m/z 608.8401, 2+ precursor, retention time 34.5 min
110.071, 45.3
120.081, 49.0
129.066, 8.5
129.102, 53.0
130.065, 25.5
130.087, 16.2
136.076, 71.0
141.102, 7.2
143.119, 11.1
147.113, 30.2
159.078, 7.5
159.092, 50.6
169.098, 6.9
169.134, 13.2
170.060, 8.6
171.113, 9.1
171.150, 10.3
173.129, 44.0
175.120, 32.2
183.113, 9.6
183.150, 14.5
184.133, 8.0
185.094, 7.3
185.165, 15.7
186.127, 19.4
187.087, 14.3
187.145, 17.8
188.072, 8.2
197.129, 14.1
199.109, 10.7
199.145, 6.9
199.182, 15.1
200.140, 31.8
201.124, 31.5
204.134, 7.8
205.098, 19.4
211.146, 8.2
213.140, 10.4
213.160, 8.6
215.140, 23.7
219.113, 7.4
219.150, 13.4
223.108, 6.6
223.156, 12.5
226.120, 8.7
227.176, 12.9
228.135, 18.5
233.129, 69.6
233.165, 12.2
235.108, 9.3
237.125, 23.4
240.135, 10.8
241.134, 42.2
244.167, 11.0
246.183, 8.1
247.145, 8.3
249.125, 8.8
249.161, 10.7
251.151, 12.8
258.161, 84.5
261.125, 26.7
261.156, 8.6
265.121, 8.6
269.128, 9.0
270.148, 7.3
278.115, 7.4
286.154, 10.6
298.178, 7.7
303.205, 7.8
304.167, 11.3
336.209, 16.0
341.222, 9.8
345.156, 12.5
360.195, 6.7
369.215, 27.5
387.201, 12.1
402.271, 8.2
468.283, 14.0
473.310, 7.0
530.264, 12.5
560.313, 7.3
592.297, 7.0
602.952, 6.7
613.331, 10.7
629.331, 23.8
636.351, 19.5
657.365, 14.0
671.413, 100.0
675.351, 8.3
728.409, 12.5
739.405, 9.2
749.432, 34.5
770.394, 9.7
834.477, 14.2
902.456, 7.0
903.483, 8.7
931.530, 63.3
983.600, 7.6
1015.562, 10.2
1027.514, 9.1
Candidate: WVPYPTAVVGK
Match confidence: confident
Modifications: none | Molecular formula: C60H89N13O14 | Precursor mass error: +0.4 ppm | Cleavages seen: 8 of 10 | Species: Drosophila melanogaster | Order not shown by the fragments: W1-V2, P5-T6
Fragment annotation:
m/z 129.102: y1-H2O
m/z 130.087: y1-NH3
m/z 136.076: Imm-Y
m/z 147.113: y1
m/z 159.092: Imm-W
m/z 204.134: y2
m/z 258.161: a2
m/z 270.148: internal PTA
m/z 286.154: b2
m/z 303.205: y3
m/z 336.209: y7++
m/z 360.195: internal VPY
m/z 369.215: internal PTAV
m/z 402.271: y4
m/z 468.283: internal PTAVV
m/z 473.310: y5
m/z 530.264: internal PYPTA
m/z 629.331: internal PYPTAV
m/z 671.413: y7
m/z 834.477: y8
m/z 931.530: y9

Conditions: Sampled organism(s): Drosophila melanogaster. S2 cells transfected with HA- or Flag-tagged Gox; RIPA lysis; immunoprecipitation with antibody magnetic beads; digestion; nanoLC C18 with LTQ-Orbitrap Velos Pro (CID, experiment 1) or Orbitrap Eclipse with Aurora column (HCD, experiments 2-3), data-dependent. Conditions of this sample: strain: Schneider 2 (S2) cells; material: cultured cells; medium: Sf-900II serum-free medium. Proteins were subjected to digestion with trypsin.